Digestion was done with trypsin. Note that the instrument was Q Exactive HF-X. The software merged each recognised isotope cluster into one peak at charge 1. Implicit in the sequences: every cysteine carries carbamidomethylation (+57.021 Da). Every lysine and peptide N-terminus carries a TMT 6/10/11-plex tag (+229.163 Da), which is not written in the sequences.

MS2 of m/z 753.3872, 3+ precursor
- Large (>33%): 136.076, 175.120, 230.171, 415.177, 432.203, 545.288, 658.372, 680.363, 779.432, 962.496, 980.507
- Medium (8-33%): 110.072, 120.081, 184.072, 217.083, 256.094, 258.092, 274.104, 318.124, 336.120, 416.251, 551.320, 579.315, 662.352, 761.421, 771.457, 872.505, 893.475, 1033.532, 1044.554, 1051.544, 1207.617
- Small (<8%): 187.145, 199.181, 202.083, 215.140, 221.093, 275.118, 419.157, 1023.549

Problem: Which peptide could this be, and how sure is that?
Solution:
1. WYTVNSAYGDTIIIPCR	0.99

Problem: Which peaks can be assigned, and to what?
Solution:
| m/z | ion |
|---|---|
| 136.076 | imm. Y |
| 175.120 | y_1 |
| 184.072 | internal NS-18 |
| 187.145 | internal TI-28 |
| 202.083 | internal NS |
| 215.140 | internal TI |
| 217.083 | internal DT |
| 221.093 | internal YG |
| 230.171 | intact tag |
| 256.094 | internal GDT-18 |
| 258.092 | internal PC |
| 274.104 | internal GDT |
| 318.124 | y_2-17 |
| 336.120 | internal YGD |
| 415.177 | y_3-17 |
| 416.251 | b_1 |
| 432.203 | y_3 |
| 545.288 | y_4 |
| 551.320 | a_2 |
| 579.315 | b_2 |
| 658.372 | y_5 |
| 662.352 | b_3-18 |
| 680.363 | b_3 |
| 761.421 | b_4-18 |
| 771.457 | y_6 |
| 779.432 | b_4 |
| 872.505 | y_7 |
| 893.475 | b_5 |
| 962.496 | b_6-18 |
| 980.507 | b_6 |
| 1023.549 | a_7 |
| 1033.532 | b_7-18 |
| 1044.554 | y_9 |
| 1051.544 | b_7 |
| 1207.617 | y_10 |

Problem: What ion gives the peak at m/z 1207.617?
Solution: The signal at m/z 1207.617 corresponds to y_10, namely the last 10 residues (YGDTIIIPCR), charge 1+.